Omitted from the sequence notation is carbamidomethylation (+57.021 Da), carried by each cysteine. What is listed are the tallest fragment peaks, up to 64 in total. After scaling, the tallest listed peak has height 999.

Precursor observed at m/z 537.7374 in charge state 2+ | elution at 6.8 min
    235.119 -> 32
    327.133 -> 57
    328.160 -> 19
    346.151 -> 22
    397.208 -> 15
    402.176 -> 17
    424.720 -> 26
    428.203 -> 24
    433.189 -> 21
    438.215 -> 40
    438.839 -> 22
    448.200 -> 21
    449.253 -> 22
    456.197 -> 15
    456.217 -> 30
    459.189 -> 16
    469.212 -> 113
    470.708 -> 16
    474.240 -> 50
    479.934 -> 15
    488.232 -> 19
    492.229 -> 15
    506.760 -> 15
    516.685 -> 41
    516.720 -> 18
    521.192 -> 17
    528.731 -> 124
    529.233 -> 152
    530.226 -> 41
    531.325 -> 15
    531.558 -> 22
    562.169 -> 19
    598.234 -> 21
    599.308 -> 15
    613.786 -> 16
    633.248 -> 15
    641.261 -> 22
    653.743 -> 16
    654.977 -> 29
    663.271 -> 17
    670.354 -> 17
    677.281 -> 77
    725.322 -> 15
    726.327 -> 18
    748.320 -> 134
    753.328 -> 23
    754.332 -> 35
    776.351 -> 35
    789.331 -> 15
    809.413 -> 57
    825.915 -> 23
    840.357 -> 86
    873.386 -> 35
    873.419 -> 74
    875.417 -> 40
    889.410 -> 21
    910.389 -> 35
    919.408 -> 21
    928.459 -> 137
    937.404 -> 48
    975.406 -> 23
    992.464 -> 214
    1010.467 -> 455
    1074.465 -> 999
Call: HPEIM(ox)EM(ox)R
Conf.: almost certain
Precursor mass error: -2.9 ppm
Share of listed intensity explained: 45%
Taxon: Akkermansia muciniphila
Precursor neutral mass: 1073.460 Da
Order taken from the database: E3-I4, M5-E6, M7-R8
Labelled peaks: 235.119 b2 | 346.151 b3-H2O | 433.189 y3-H2O | 469.212 y7^2 | 528.731 parent-H2O^2 | 529.233 parent-NH3^2 | 598.234 y4 | 753.328 b6 | 840.357 y6 | 873.419 y7-CH4SO | 919.408 y7-H2O | 937.404 y7 | 1074.465 parent

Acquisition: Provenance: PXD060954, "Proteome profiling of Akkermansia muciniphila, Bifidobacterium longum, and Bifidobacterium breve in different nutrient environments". Sample origin: Akkermansia muciniphila ATCC BAA-835. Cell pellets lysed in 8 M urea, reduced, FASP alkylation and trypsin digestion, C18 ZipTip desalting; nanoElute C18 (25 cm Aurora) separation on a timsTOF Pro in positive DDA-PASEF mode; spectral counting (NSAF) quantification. Experimental condition: strain: ATCC BAA-835; treatment: monoculture; medium: BHI base medium; material: cell pellet; time: 24 h. Enzyme: trypsin. The instrument used was timsTOF Pro.